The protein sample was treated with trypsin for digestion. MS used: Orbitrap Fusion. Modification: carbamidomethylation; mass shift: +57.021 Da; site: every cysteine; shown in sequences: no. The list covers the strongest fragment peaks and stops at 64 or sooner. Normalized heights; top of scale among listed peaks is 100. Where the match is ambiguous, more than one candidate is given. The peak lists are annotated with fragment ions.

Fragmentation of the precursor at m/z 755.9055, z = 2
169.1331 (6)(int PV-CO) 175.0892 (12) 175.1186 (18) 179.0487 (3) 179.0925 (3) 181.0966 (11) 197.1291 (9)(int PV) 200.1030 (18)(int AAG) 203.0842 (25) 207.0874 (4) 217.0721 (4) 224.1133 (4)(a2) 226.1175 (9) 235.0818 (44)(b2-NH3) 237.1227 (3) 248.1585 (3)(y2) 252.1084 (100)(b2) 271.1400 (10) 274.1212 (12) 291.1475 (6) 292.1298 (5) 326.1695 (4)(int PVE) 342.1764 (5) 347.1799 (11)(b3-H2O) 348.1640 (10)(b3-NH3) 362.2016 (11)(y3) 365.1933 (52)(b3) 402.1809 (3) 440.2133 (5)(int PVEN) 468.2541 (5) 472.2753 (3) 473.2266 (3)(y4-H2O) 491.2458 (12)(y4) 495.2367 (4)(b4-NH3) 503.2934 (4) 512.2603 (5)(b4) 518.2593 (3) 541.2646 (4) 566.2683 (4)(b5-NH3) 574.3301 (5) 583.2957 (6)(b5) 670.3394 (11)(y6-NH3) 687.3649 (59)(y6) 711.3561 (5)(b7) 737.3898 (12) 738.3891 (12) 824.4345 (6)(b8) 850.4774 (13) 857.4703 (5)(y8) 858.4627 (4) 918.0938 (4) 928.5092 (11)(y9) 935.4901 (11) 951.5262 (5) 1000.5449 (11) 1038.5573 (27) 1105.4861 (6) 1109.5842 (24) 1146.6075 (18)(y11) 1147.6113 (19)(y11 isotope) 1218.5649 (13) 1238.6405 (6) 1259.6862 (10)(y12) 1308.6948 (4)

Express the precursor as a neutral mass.
1509.796 Da, where the mass equals 2 times (m/z − 1.00728).

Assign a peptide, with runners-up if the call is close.
NHLFAAGIPVENTK
Chance of being right: 99%
Runners-up: none in contention

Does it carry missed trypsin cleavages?
No missed sites.